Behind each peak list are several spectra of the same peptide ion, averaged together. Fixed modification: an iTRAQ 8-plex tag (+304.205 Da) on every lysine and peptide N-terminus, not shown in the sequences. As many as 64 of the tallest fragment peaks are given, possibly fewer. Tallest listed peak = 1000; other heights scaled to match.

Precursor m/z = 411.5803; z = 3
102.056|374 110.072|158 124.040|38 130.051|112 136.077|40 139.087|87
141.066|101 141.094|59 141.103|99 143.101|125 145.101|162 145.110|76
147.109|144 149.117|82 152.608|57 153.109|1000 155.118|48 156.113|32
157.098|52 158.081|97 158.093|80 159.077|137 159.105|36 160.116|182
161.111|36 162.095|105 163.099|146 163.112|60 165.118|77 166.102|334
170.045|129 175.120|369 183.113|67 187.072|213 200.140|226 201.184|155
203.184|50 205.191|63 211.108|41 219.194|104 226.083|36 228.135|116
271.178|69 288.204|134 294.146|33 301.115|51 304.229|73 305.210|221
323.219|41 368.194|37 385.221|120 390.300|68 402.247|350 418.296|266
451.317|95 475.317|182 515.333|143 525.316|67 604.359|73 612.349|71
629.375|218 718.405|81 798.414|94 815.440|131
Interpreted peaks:
175.120 y1
288.204 y2
402.247 y3
515.333 y4
629.375 y5
815.440 y7
418.296 b1
475.317 b2
604.359 b3
718.405 b4
158.093 y1-NH3
271.178 y2-NH3
385.221 y3-NH3
612.349 y5-NH3
798.414 y7-NH3
390.300 a1
301.115 internal GEN
102.056 imm. E
305.210 tag ion
Candidate sequences:
1. IGENINIR (prob. 0.99)
Modified residues: only the fixed ones | Molecular formula: C46[13C]7H93N16[15N]O16 | Explained intensity: 37% | Cleavages seen: 7 of 7 | From protein: Elongation factor Ts (tsf, P0A6P1) | Location: 126-133

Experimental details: Taxonomy: Escherichia coli. Precursor fragmentation: HCD.